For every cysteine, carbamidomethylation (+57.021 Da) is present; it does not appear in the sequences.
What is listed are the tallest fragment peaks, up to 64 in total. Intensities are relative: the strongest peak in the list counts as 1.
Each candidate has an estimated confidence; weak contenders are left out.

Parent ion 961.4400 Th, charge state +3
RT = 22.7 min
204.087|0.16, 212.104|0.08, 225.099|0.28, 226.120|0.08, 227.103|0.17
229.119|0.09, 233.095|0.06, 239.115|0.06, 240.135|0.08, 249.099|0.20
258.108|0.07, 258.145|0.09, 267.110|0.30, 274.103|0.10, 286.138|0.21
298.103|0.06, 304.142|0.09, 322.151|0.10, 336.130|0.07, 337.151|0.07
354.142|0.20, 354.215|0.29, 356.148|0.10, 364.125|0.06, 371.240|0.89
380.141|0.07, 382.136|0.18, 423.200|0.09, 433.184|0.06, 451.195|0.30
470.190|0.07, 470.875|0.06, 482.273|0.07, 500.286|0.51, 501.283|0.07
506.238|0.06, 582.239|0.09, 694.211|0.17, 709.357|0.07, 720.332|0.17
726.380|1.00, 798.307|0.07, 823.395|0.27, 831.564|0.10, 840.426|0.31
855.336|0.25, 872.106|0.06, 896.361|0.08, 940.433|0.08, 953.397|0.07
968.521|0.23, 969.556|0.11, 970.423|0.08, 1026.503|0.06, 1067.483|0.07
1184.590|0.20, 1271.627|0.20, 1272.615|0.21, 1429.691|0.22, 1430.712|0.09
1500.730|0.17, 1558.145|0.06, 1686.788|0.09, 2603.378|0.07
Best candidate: PSHEMTDGLVEGEAGTSSEKNPEEPVR, 0.99
Modified residues: none
Formula: C118H188N34O48S
Theoretical neutral mass: 2881.3036 Da
Mass error: -1.9 ppm
Matched intensity: 77%
Cleavages seen: 16 of 26
Species: Homo sapiens
Fragment ions: 726.380 [y6] | 371.240 [y3] | 500.286 [y4] | 840.426 [y7] | 451.195 [b4] | 267.110 [HE internal] | 354.215 [y3-NH3] | 225.099 [SH internal] | 823.395 [y7-NH3] | 855.336 [b8] | 968.521 [y8] | 1429.691 [y13] | 286.138 [DGL internal] | 1271.627 [y11] | 354.142 [SHE internal] | 249.099 [HE-H2O internal] | 1184.590 [y10] | 227.103 [PE internal] | 1500.730 [y14] | 274.103 [TDG internal] | 322.151 [b3] | 356.148 [PEE internal] | 304.142 [b3-H2O] | 1686.788 [y16] | 258.145 [EK internal] | 423.200 [a4] | 229.119 [VE internal] | 582.239 [b5] | 240.135 [EK-H2O internal] | 212.104 [NP internal] | 482.273 [y4-H2O] | 470.190 [NPEE internal] | 258.108 [GEA internal] | 709.357 [y6-NH3] | 1067.483 [b10] | 336.130 [SHE-H2O internal] | 798.307 [b7] | 239.115 [HE-CO internal] | 233.095 [MT internal] | 433.184 [b4-H2O]

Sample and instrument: Material from Homo sapiens was analysed. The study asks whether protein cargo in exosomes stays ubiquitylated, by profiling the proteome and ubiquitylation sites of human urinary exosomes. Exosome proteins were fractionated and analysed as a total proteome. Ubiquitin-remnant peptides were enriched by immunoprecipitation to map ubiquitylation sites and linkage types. Urinary exosomes isolated from human urine; proteins digested, peptides fractionated for deep proteome analysis; ubiquitin-remnant (K-GG) peptides enriched by immunoprecipitation; LC-MS/MS on Q Exactive. Experimental condition: material: urinary exosomes. Enzymatic digestion was performed using trypsin. Fragmentation technique: HCD.